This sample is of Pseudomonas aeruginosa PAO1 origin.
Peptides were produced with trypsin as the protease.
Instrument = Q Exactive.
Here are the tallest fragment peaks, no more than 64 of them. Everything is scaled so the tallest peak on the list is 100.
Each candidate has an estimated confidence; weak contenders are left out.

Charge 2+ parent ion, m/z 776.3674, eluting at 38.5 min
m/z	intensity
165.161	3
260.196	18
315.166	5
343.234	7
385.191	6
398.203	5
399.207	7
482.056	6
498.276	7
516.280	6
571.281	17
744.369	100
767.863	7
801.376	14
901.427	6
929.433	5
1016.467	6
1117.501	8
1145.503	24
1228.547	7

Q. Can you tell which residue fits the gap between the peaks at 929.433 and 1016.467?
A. The distance between the peaks is 87.034, which fits the residue mass of serine (S), 87.032.

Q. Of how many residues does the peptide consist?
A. Residues: 13.

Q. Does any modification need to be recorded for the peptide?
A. Yes, this peptide has oxidation on M11.

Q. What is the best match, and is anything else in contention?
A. RDEAVTEQSEM[Oxidation]LK
Posterior probability: 0.99

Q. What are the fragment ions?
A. y2 = 260.20 | y3-CH4SO = 343.23 | b5 = 571.28 | prec-CH4SO++ = 744.37 | prec-NH3++ = 767.86 | b7 = 801.38 | b8 = 929.43 | b9 = 1016.47 | b10 = 1145.50 | b11-CH4SO = 1228.55